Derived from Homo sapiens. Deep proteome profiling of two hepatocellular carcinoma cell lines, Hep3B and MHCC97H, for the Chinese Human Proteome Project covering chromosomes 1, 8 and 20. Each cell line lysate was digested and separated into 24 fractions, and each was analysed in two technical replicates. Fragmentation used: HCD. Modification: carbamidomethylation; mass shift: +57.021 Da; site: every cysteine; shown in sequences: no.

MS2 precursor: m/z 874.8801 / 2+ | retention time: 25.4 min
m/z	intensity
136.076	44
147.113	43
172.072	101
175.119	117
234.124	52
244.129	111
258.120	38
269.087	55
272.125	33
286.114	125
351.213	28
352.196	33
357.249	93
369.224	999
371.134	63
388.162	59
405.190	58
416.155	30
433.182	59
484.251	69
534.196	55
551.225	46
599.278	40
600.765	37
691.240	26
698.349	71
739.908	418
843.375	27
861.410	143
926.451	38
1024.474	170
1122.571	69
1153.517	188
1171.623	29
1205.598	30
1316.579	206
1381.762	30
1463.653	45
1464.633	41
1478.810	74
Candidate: GNNFYEYYVDDPPR
Estimated confidence: 0.99
Formula: C80H105N19O26 | Share of listed intensity explained: 66% | Bonds covered: 11 of 13 | Organism: Homo sapiens | Measured neutral mass: 1747.746 Da | Residues the ladder does not order: G1-N2
Fragment ions:
* 369.224 = y3+
* 1316.579 = y10+
* 1153.517 = y9+
* 1024.474 = y8+
* 861.410 = y7+
* 286.114 = b3+
* 175.119 = y1+
* 172.072 = b2+
* 698.349 = y6+
* 484.251 = y4+
* 433.182 = b4+
* 405.190 = a4+
* 269.087 = b3-NH3+
* 1463.653 = y11+
* 136.076 = Y immonium
* 599.278 = y5+
* 258.120 = a3+
* 352.196 = y3-NH3+
* 416.155 = b4-NH3+
* 351.213 = y3-H2O+